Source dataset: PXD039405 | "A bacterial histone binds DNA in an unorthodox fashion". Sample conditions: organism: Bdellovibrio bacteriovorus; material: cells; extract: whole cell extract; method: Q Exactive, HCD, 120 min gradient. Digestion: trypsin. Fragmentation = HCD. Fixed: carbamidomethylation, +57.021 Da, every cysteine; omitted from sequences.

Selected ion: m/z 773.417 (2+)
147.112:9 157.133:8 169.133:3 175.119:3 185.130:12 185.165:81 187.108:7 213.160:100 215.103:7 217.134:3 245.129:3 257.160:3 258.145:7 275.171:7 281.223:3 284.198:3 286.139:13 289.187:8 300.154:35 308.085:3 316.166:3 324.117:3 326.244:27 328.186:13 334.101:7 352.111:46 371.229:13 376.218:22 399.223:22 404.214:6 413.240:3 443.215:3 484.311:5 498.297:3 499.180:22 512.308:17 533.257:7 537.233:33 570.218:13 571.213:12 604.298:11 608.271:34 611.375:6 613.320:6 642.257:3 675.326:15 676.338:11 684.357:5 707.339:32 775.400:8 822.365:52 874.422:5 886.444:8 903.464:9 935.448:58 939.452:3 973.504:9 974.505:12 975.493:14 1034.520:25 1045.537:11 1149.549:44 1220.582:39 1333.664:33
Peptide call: unidentified